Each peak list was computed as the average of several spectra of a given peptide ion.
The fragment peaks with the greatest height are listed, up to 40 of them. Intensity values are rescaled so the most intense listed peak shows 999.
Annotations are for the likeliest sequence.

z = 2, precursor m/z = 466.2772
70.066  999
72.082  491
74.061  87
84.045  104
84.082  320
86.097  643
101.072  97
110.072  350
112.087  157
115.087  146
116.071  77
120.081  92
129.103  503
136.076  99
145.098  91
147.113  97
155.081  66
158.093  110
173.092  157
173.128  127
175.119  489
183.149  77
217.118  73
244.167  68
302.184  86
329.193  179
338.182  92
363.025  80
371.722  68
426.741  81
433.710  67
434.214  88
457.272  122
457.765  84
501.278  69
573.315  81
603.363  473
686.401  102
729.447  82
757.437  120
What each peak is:
mz,ion
175.12,y1
603.36,y5
302.18,y5++
173.09,b2
329.19,b3
573.32,b5
686.40,b6
757.44,b7
158.09,y1-NH3
371.72,y6-NH3++
155.08,b2-H2O
145.10,a2
729.45,a7
457.27,precursor-H2O++
457.77,precursor-NH3++
70.07,Imm-P
74.06,Imm-T
86.10,Imm-L/I
112.09,Imm-R-NH3
120.08,Imm-F
Sequence: ATRPFLAR - confident
Formula: C42H70N14O10
Monoisotopic mass: 930.5399 Da
Explained intensity: 58%
Bonds covered: 5 of 7
From protein: tRNA-uridine aminocarboxypropyltransferase (tapT, Q47319)
Residues: 17-24
Taxon: Escherichia coli
Residues whose order the peaks leave open: A1-T2, P4-F5

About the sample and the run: The sample was prepared from Escherichia coli. Ions fragmented via HCD.